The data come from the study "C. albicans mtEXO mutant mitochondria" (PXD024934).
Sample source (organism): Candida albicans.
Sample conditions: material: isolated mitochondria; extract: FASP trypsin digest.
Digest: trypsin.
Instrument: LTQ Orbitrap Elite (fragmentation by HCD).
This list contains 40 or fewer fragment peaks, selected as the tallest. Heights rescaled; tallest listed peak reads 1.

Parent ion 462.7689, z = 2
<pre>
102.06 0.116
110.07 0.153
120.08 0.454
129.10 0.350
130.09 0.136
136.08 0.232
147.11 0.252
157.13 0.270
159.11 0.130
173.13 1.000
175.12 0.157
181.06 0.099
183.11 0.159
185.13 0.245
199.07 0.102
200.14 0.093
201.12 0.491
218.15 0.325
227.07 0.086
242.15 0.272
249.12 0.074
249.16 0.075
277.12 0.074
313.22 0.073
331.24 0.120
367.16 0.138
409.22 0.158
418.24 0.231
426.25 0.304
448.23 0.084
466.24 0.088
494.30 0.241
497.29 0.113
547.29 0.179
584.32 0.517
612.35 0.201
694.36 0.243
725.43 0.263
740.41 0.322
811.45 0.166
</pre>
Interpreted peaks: 175.12 (y1); 584.32 (y4); 811.45 (y7); 242.15 (b3); 120.08 (imm(F)); 136.08 (imm(Y))
Leading candidate: LGAVFYVR (0.75); alternatively LAGVFYVR (0.15)